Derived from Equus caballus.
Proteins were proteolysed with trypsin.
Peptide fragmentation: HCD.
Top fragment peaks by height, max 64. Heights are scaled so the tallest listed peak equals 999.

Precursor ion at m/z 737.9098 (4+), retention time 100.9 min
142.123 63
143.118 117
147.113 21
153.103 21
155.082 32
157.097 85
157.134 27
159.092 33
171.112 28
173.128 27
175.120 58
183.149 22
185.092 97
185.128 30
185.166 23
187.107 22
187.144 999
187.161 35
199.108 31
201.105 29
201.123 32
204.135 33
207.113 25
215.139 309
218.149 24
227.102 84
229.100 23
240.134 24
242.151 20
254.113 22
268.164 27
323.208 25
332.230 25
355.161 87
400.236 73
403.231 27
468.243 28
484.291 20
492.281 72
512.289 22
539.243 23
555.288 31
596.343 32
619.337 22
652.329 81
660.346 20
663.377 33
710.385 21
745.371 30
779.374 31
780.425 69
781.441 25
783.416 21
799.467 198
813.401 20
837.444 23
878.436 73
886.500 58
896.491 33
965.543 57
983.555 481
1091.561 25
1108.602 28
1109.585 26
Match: TILGPMLLDRPLDGATTSLPSPEQLKGK, 0.90
Monoisotopic mass: 2947.6052 Da | Precursor mass error: +1.6 ppm | Explained intensity: 76% | Bonds covered: 7 of 27 | Protein's organism: Equus caballus | Precursor neutral mass: 2947.610 Da | Residues whose order the peaks leave open: T1-I2, L3-L19, P22-L25
Matched peaks: 143.118 internal LG-CO; 147.113 y1+; 155.082 internal GP; 157.097 internal PS-CO; 171.112 internal LG; 173.128 internal SL-CO; 185.092 internal PS; 187.107 y2-NH3+; 187.144 a2+; 199.108 internal PE-CO; 201.105 internal PM-CO; 201.123 internal SL; 204.135 y2+; 215.139 b2+; 227.102 internal PE; 229.100 internal PM; 242.151 internal QL; 268.164 internal LGP; 332.230 y3+; 355.161 internal PEQ; 400.236 y7++; 468.243 internal PEQL; 492.281 y9++; 539.243 internal PSPEQ; 596.343 internal PEQLK; 652.329 internal PSPEQL; 799.467 y7+; 886.500 y8+; 965.543 y9-H2O+; 983.555 y9+